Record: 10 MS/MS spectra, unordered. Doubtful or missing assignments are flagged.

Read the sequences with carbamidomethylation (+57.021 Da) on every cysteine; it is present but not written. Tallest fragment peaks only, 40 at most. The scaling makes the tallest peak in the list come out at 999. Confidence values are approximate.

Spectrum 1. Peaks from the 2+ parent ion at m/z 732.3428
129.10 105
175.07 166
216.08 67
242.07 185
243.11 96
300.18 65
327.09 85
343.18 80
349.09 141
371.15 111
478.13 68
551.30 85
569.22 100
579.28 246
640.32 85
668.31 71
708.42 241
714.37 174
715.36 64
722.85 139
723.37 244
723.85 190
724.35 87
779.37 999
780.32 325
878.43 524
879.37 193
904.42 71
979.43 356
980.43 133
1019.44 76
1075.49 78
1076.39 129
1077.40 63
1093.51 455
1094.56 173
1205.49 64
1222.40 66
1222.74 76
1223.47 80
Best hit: AGLENTVAETE[Methyl]CR
Probability correct: 80%
Alternatives: AGLENTVAETECR[Methyl] (5%)
The site of the modification is ambiguous.
Precursor neutral mass: 1462.671 Da
Assigned peaks, assuming the first: 779.37 y6, 878.43 y7, 1093.51 y9, 979.43 y8, 780.32 y6+i, 579.28 y4, 723.37 precursor-H2O^2, 708.42 y5, 879.37 y7+i, 242.07 b3, 1094.56 y9+i, 175.07 y1, 980.43 y8+i, 1076.39 y9-NH3, 371.15 b4, 129.10 b2, 569.22 b6-NH3, 343.18 a4, 1075.49 y9-H2O, 1222.74 y10, 478.13 y3, 1205.49 y10-NH3, 1077.40 y9-NH3+i

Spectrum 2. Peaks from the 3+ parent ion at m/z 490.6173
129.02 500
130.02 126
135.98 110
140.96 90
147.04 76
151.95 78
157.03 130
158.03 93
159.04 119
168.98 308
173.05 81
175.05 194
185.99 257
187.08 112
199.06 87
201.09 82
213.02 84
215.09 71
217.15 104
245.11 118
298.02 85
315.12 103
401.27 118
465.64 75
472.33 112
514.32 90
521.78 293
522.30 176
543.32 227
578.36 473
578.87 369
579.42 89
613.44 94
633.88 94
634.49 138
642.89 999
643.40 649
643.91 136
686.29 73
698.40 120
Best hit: GQELSRLE[Methyl]AAILR
Probability correct: 70%
Alternatives: GQELSR[Methyl]LEAAILR (15%)
The site of the modification is ambiguous.
Precursor neutral mass: 1468.830 Da
Assigned peaks, assuming the first: 642.89 y11^2, 578.36 y10^2, 521.78 y9^2, 185.99 b2, 543.32 y5, 175.05 y1, 401.27 y3, 472.33 y4, 315.12 b3, 201.09 y3^2, 686.29 y6, 215.09 b4^2

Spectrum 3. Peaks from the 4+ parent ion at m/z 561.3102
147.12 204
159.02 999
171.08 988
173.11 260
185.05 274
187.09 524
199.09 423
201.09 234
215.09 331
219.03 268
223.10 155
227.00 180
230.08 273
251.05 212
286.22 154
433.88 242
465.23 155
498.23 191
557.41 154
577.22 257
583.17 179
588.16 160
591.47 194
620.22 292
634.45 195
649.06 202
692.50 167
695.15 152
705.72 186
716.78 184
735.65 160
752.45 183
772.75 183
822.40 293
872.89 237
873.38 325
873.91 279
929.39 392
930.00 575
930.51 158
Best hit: VVSVLTVLHQDWLNGKE[Methyl]YK
Probability correct: 70%
Alternatives: VVSVLTVLHQDWLNGK[Methyl]EYK (10%); other (20%)
The site of the modification is ambiguous.
Precursor neutral mass: 2241.212 Da
Assigned peaks, assuming the first: 159.02 immonium W, 171.08 a2, 930.00 y15^2, 199.09 b2, 873.38 y14^2, 822.40 y13^2 or b15-H2O^2, 620.22 y15^3 or y5-H2O, 147.12 y1, 498.23 b5, 716.78 y11^2, 772.75 y12^2, 752.45 y6, 286.22 b3

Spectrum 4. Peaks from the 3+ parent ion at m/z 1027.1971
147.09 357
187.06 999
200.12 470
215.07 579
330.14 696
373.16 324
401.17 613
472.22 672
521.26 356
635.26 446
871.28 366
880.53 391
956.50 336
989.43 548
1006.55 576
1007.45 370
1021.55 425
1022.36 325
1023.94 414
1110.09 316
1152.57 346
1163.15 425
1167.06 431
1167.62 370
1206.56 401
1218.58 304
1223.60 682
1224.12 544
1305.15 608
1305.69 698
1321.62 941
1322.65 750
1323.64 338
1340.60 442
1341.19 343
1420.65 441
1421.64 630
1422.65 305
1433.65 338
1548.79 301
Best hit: DVDAAYLNKVELEAKVDSLNDE[Methyl]INFLK
Probability correct: 70%
Alternatives: DVDAAYLNKVELEAKVDSLND[Methyl]EINFLK (20%); other (10%)
The site of the modification is ambiguous.
Precursor neutral mass: 3078.569 Da
Assigned peaks, assuming the first: 187.06 a2, 1321.62 y11, 1322.65 y11+i, 330.14 b3, 1223.60 b22^2 or y21^2, 472.22 b5, 401.17 b4, 1305.15 y22^2, 215.07 b2, 1006.55 y8, 635.26 b6, 1340.60 y23^2, 1420.65 y12, 1167.06 y20^2, 1021.55 precursor-H2O^3, 1206.56 y10, 1007.45 y8+i, 147.09 y1, 521.26 y4, 1152.57 b21^2, 1433.65 y25^2, 1110.09 y19^2, 1218.58 b11, 1548.79 y13

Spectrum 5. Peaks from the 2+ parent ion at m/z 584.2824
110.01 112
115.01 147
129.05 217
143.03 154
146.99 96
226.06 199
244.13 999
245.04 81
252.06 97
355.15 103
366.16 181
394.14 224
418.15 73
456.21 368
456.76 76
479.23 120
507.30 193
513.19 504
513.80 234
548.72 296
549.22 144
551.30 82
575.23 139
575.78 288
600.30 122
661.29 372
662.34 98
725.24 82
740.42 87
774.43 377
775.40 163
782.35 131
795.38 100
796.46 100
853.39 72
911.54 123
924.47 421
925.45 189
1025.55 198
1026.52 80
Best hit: AAGGHLCQQ[Deamidated]PK
Probability correct: 65%
Alternatives: AAGGHLCQ[Deamidated]QPK (35%)
The site of the modification is ambiguous.
Precursor neutral mass: 1166.550 Da
Assigned peaks, assuming the first: 244.13 y2, 513.19 y9^2, 924.47 b9, 774.43 y6, 661.29 y5, 456.21 y7^2, 548.72 y10^2, 394.14 b5, 129.05 y1-H2O, 1025.55 y9, 507.30 b6, 925.45 b9+i, 775.40 y6+i, 143.03 b2, 115.01 a2, 575.23 precursor-H2O^2, 911.54 y7, 110.01 immonium H, 355.15 y3-H2O, 795.38 b8, 662.34 y5+i, 1026.52 y9+i

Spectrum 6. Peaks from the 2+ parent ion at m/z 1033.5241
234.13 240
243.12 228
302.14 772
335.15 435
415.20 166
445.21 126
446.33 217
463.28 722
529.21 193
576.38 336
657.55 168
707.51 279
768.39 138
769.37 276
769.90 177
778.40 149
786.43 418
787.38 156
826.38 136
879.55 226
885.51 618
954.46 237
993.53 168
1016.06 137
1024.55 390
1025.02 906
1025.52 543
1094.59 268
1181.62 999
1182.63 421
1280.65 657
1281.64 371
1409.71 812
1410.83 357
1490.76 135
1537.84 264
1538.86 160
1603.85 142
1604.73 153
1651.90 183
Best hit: SAE[Methyl]LNKEVSTNTAMIQTSK
Probability correct: 90%
Alternatives: -
Modifications: methylation on E3
Error: -1.2 ppm
Precursor neutral mass: 2065.034 Da
Assigned peaks: 1181.62 y11, 1025.02 precursor-H2O^2, 1409.71 y13, 302.14 b3, 463.28 y4, 1280.65 y12, 885.51 b8, 335.15 y3, 1182.63 y11+i, 786.43 b7, 1281.64 y12+i, 1410.83 y13+i, 576.38 y5, 707.51 y6, 769.37 b7-NH3, 1094.59 y10, 1537.84 y14, 234.13 y2, 954.46 b9-H2O or y17^2, 879.55 y8, 446.33 y4-NH3, 529.21 b5, 1651.90 y15, 993.53 y9, 657.55 b6, 415.20 b4, 1538.86 y14+i, 787.38 b7+i, 1604.73 b15+i, 778.40 y7, 1603.85 b15, 768.39 b7-H2O, 826.38 y15^2, 1490.76 b14, 445.21 y4-H2O

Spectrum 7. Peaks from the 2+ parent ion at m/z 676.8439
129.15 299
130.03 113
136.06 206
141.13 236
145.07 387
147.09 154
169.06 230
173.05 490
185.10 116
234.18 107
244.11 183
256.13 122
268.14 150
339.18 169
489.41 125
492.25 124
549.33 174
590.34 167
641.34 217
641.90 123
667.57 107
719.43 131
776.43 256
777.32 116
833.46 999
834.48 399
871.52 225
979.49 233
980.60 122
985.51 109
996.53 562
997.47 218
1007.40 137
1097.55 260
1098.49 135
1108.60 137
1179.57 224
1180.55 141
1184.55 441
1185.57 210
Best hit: APSTYGGGLSVSSR[Methyl]
Probability correct: 80%
Alternatives: other (20%)
Precursor neutral mass: 1351.673 Da
Assigned peaks: 833.46 y9, 996.53 y10, 1184.55 y12, 834.48 y9+i, 1097.55 y11, 776.43 y8, 141.13 a2, 979.49 y10-NH3, 169.06 b2, 997.47 y10+i, 641.34 y13^2, 1185.57 y12+i, 136.06 immonium Y, 549.33 y5, 339.18 b4-H2O, 1098.49 y11+i, 719.43 y7, 492.25 a5, 980.60 y10-NH3+i, 256.13 b3, 777.32 y8+i

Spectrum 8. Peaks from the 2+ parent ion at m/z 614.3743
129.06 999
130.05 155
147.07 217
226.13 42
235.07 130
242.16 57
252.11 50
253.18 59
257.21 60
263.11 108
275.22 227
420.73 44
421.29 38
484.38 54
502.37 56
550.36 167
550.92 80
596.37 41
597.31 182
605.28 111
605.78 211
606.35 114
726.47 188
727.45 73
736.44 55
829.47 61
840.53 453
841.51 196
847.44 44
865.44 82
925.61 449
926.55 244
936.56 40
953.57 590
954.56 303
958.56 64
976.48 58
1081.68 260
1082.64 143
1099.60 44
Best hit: LRAE[Methyl]IENIKK
Probability correct: 85%
Alternatives: other (15%)
Modifications: methylation on E4
Error: -0.5 ppm
Precursor neutral mass: 1226.734 Da
Assigned peaks: 129.06 y1-H2O, 953.57 b8, 840.53 b7, 925.61 a8, 954.56 b8+i, 1081.68 b9, 275.22 y2, 147.07 y1, 841.51 b7+i, 726.47 b6, 597.31 b5, 1082.64 b9+i, 606.35 precursor-NH3^2, 605.28 precursor-H2O^2, 958.56 y8, 257.21 y2-H2O, 253.18 b2-NH3, 242.16 a2, 502.37 y4, 252.11 b2-H2O, 420.73 b7^2, 936.56 b8-NH3

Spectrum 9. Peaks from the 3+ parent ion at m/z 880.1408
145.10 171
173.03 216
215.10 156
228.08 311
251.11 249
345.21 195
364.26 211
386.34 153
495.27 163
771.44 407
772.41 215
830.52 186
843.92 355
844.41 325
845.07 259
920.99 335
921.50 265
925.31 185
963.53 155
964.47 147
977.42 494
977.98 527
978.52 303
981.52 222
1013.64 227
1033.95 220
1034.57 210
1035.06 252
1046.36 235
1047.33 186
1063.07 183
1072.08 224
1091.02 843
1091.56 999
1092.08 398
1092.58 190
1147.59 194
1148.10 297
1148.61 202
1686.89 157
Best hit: LHIQDTCGINNLHGIPGIIGGIVGAV
Probability correct: 90%
Alternatives: -
Modifications: only the fixed ones
Error: -2.1 ppm
Precursor neutral mass: 2637.401 Da
Assigned peaks: 1091.56 b21^2, 977.98 b18^2, 843.92 b15^2, 920.99 b17^2, 228.08 y3-H2O, 1148.10 b22^2, 251.11 b2, 1033.95 b19^2, 364.26 b3, 345.21 y4, 925.31 b8, 1686.89 b15

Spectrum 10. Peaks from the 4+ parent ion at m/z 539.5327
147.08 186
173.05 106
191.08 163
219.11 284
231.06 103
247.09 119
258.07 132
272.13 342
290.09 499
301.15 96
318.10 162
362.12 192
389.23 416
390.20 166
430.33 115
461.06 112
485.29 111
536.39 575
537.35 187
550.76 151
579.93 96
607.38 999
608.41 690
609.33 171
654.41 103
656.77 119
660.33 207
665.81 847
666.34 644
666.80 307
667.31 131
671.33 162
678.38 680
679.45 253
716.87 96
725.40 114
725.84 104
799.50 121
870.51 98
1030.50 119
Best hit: ATKEQLKAVMDDFAAFVE[Methyl]K
Probability correct: 90%
Alternatives: -
Modifications: methylation on E18
Error: -0.6 ppm
Precursor neutral mass: 2154.102 Da
Assigned peaks: 607.38 y5, 665.81 b12^2, 678.38 y6, 536.39 y4, 290.09 y2, 389.23 y3, 272.13 y2-H2O, 679.45 y6+i, 660.33 y6-H2O, 537.35 y4+i, 147.08 y1, 671.33 b6, 550.76 b10^2, 799.50 b7, 430.33 b4, 485.29 b9^2, 173.05 b2, 654.41 b6-NH3, 870.51 b8, 301.15 b3

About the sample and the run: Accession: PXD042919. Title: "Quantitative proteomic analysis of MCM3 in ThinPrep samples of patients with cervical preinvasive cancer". Material from Homo sapiens was analysed. Pilot clinical proteomics study testing whether proteins measured in residual ThinPrep cervical cytology samples (notably MCM3 and EVPL) can discriminate women with no lesion (NILM), ASC-US and low-grade lesion or worse (≥LSIL). These runs are the label-free DDA shotgun analyses of individual patient ThinPrep samples, measured in monthly batches on two Orbitrap instruments; targeted PRM was used for quantification. The protein sample was treated with trypsin for digestion. Low-resolution MS/MS; allow 0.5 m/z on fragment masses.